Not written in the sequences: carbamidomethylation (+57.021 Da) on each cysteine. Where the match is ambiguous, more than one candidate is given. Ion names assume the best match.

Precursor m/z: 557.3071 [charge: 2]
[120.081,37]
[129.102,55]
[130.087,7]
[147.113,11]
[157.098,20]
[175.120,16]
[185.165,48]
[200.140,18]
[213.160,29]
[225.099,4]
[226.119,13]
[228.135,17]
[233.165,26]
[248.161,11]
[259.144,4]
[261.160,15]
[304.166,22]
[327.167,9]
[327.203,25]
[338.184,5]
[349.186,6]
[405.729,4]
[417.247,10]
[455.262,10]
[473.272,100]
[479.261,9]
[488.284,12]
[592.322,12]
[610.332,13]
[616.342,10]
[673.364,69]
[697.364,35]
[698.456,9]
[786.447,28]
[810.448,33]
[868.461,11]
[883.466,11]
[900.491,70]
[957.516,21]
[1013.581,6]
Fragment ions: 473.272 is y4, 129.102 is a1, 120.081 is immonium F, 697.364 is y6, 810.448 is y7, 233.165 is internal FL-CO, 304.166 is b2, 957.516 is y8, 157.098 is b1, 228.135 is y4-H2O 2+, 261.160 is internal FL, 610.332 is y5, 226.119 is internal PQ, 592.322 is y5-H2O, 248.161 is y2, 147.113 is y1, 417.247 is b3, 455.262 is y4-H2O, 327.167 is internal PQT, 479.261 is y8 2+, 130.087 is y1-NH3, 349.186 is y6 2+, 338.184 is internal LSH, 225.099 is internal SH, 405.729 is y7 2+
Proposed peptide: (+43.01)-LFLSHPQTK (confident)
Modified residues: carbamylation on the N-terminus; Elemental formula: C51H80N14O14; Monoisotopic mass: 1112.5978 Da; Mass error: +1.6 ppm; Explained intensity: 58%; Protein: Hemoglobin subunit zeta (HBZ, P02008); Protein positions: 33-41; Organism: Homo sapiens; Neutral mass: 1112.600 Da; Order not shown by the fragments: P6-Q7

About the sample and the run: Sample origin: Homo sapiens. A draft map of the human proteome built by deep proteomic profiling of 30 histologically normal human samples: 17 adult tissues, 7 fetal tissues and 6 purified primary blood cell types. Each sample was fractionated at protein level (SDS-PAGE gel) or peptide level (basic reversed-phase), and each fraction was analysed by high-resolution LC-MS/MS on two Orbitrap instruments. The enzyme used for digestion was trypsin. Tandem mass spectra were obtained by HCD.